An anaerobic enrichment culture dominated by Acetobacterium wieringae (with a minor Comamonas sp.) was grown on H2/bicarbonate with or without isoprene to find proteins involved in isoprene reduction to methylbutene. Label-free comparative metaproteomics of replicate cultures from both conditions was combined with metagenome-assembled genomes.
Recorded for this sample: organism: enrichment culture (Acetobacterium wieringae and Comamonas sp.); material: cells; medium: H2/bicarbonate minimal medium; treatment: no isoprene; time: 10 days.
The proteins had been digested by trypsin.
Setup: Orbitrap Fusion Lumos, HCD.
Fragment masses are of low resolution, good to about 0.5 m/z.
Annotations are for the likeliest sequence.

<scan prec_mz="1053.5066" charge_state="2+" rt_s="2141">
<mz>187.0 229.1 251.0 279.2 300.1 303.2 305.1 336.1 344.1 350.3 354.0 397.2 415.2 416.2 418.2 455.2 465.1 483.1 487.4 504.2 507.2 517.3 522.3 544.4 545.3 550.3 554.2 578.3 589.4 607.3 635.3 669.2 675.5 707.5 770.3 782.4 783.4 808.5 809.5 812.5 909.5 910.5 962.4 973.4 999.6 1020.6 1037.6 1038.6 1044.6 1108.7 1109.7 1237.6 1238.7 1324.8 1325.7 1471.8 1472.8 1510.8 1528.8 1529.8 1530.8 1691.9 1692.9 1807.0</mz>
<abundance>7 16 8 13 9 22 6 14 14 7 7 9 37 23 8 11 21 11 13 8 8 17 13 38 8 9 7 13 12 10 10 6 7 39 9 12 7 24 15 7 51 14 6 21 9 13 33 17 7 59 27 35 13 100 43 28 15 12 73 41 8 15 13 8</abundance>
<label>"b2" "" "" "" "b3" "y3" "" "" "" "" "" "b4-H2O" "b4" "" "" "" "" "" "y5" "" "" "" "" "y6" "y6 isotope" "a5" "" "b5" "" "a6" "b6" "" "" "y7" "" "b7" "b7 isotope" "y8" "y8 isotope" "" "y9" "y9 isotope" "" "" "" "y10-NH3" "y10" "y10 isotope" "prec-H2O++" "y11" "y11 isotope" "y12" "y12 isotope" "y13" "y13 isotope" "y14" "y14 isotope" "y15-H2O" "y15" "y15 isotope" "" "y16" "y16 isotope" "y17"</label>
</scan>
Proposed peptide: ADIDYGFSEAQTTYGAIGVK [99%]
Molecular formula: C94H140N22O33
Calculated monoisotopic mass: 2104.9953 Da
Precursor error: +1.6 ppm
Cleavages seen: 15 of 19
Residues whose order the peaks leave open: A1-D2, A16-I17, G18-K20